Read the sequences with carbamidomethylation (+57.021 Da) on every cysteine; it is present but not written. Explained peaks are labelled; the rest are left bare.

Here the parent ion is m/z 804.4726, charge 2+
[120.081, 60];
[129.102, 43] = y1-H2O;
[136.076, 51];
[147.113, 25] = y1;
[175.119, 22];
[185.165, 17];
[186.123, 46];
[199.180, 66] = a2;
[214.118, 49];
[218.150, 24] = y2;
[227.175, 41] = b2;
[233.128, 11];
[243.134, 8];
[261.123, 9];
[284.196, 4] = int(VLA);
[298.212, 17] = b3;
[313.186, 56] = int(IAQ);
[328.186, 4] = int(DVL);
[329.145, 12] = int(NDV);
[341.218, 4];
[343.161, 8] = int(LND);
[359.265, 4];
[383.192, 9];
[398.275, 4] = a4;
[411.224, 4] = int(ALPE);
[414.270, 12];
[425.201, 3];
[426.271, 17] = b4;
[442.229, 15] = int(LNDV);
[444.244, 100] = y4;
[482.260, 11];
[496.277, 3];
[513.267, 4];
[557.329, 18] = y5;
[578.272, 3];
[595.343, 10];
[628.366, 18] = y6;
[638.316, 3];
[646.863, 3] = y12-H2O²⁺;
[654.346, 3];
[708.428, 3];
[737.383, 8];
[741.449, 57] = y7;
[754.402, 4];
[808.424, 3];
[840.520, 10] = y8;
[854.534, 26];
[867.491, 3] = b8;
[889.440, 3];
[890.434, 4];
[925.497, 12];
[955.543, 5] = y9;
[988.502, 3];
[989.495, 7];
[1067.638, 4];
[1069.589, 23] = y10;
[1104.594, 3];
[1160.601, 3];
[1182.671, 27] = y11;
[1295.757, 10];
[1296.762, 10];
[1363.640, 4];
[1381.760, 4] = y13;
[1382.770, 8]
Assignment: LIAQLNDVLALPEAK - very high, 99%
Molecular formula: C73H126N18O22
Monoisotopic mass: 1606.9294 Da
Intensity explained: 57%
Cleavages seen: 12 of 14
Order not shown by the fragments: P12-E13

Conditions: Enzyme used for proteolysis: trypsin. The peptides were measured on Q Exactive HF.